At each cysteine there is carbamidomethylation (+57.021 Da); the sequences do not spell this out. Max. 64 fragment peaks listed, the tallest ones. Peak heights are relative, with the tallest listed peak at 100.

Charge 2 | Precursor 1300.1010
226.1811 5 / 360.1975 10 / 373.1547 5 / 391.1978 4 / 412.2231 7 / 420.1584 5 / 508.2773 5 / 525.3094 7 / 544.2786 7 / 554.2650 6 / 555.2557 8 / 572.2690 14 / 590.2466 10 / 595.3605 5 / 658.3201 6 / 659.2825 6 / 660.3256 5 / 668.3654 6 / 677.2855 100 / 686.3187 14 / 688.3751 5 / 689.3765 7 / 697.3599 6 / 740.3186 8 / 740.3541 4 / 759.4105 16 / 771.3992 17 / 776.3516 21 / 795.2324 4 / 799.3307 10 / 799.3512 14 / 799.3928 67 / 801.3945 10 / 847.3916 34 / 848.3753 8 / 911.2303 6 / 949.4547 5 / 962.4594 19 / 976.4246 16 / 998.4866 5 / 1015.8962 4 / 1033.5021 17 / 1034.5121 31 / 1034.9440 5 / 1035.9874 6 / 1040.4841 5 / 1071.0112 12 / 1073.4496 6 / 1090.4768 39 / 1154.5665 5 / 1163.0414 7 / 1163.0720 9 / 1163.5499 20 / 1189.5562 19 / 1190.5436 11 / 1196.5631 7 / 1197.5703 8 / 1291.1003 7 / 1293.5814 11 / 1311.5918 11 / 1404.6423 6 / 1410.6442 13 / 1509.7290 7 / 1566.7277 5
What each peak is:
360.1975	y3
391.1978	internal-NLY
544.2786	a5
554.2650	b5-H2O
555.2557	b5-NH3
572.2690	b5
590.2466	y5
658.3201	a6
659.2825	y6-H2O
677.2855	y6
686.3187	b6
771.3992	a7
776.3516	y7
799.3928	b7
847.3916	y8
962.4594	b8
976.4246	y9
1033.5021	b9
1071.0112	y19++
1073.4496	y10-NH3
1090.4768	y10
1163.0414	y21++
1163.5499	y21++ M+1
1189.5562	y11
1196.5631	b10
1197.5703	b10 M+1
1291.1003	prec-H2O++
1293.5814	b11-H2O
1311.5918	b11
1410.6442	b12
1509.7290	b13
1566.7277	y14
Top hit: (-17.03)-QYPSLNLYAYDVVNEAVSDDANR - firm
Modifications: cyclisation to pyroglutamate on the N-terminus | Precursor error: +0.0 ppm | Matched intensity: 70% | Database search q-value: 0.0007 | Source protein: Beta-xylanase (Cthe_0912, A3DDW7) | Location: 323-345 | Taxon: Acetivibrio thermocellus

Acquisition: The analysed material came from Acetivibrio thermocellus DSM 2360. Experimental condition: strain: DSM 2360; material: secretome; medium: MTC medium with cellobiose. Digestion was done with trypsin. For these measurements the instrument was timsTOF HT.